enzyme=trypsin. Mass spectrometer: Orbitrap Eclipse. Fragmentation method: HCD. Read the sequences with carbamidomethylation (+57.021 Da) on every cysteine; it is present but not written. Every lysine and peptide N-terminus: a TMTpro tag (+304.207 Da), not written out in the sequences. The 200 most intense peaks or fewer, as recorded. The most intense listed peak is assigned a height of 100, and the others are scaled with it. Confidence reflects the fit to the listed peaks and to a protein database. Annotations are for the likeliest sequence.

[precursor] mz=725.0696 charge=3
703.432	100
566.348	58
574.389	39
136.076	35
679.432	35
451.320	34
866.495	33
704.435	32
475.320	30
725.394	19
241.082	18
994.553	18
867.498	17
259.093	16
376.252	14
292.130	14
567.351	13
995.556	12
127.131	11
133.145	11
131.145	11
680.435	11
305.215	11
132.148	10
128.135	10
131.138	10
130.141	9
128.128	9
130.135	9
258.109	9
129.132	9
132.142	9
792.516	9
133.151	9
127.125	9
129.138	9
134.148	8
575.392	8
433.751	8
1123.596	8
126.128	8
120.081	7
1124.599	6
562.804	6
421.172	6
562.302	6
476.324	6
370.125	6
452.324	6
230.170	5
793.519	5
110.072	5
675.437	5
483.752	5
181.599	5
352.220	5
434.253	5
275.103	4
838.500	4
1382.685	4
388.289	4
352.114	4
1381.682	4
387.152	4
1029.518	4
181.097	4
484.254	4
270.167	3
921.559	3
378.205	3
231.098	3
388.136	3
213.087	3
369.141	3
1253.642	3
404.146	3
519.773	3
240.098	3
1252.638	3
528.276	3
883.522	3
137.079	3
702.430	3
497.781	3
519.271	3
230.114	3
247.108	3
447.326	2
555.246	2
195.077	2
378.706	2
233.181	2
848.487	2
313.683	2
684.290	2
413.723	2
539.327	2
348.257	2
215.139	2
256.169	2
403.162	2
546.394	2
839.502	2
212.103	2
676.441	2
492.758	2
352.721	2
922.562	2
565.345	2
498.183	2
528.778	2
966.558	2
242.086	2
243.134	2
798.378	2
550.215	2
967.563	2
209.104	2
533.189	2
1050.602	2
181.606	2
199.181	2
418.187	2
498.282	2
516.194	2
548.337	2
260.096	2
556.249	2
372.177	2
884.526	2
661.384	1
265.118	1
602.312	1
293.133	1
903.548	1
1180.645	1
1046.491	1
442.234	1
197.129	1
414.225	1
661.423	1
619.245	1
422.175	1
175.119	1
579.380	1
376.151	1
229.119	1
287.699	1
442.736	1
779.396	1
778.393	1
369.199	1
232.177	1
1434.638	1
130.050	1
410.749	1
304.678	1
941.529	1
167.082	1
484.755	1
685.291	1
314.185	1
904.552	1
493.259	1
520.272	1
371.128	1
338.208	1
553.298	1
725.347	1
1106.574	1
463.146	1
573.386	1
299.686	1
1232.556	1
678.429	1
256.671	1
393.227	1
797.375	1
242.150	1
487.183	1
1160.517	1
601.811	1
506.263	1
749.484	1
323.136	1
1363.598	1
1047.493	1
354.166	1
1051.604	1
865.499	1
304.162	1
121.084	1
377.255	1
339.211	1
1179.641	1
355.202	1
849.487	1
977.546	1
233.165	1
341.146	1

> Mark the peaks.
- 451.320: y1 +K
- 566.348: y2 +D
- 679.432: y3 +L
- 792.516: y4 +L
- 921.559: y5 +E
- 1050.602: y6 +E
- 1179.641: y7 +E
- 376.252: b1 +A
- 475.320: b2 +V
- 574.389: b3 +V
- 703.432: b4 +E
- 866.495: b5 +Y
- 994.553: b6 +Q
- 1123.596: b7 +E
- 1252.638: b8 +E
- 1381.682: b9 +E
- 548.337: y2-18
- 661.423: y3-18
- 903.548: y5-18
- 848.487: b5-18
- 1106.574: b7-17
- 348.257: a1
- 447.326: a2
- 546.394: a3
- 675.437: a4
- 838.500: a5
- 966.558: a6
- 215.139: int(EL-28)
- 229.119: int(VE)
- 230.114: int(QE-28)
- 231.098: int(EE-28)
- 240.098: int(QE-18)
- 241.082: int(EE-18)
- 243.134: int(EL)
- 258.109: int(QE)
- 259.093: int(EE)
- 292.130: int(YQ)
- 354.166: int(EEL-18)
- 369.141: int(QEE-18)
- 370.125: int(EEE-18)
- 372.177: int(EEL)
- 387.152: int(QEE)
- 388.136: int(EEE)
- 403.162: int(EYQ-18)
- 421.172: int(EYQ)
- 516.194: int(QEEE)
- 550.215: int(EYQE)
- 136.076: imm(Y)
- 305.215: intact tag
- 126.128: tag reporter
- 127.125: tag reporter
- 127.131: tag reporter
- 128.128: tag reporter
- 128.135: tag reporter
- 129.132: tag reporter
- 129.138: tag reporter
- 130.135: tag reporter
- 130.141: tag reporter
- 131.138: tag reporter
- 131.145: tag reporter
- 132.142: tag reporter
- 132.148: tag reporter
- 133.145: tag reporter
- 133.151: tag reporter
- 134.148: tag reporter
- 137.079: imm(Y) isotope
- 242.086: int(EE-18) isotope
- 260.096: int(EE) isotope
- 293.133: int(YQ) isotope
- 371.128: int(EEE-18) isotope
- 377.255: b1 isotope
- 422.175: int(EYQ) isotope
- 452.324: y1 isotope
- 476.324: b2 isotope
- 567.351: y2 isotope
- 575.392: b3 isotope
- 676.441: a4 isotope
- 680.435: y3 isotope
- 704.435: b4 isotope
- 793.519: y4 isotope
- 839.502: a5 isotope
- 849.487: b5-18 isotope
- 867.498: b5 isotope
- 904.552: y5-18 isotope
- 922.562: y5 isotope
- 967.563: a6 isotope
- 995.556: b6 isotope
- 1051.604: y6 isotope
- 1124.599: b7 isotope
- 1253.642: b8 isotope
- 1382.685: b9 isotope

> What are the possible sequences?
AVVEYQEEELLDK, probability 99%

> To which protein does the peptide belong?
Vacuolar fusion protein CCZ1 homolog (Ccz1, Q8C1Y8), residues 118 to 130.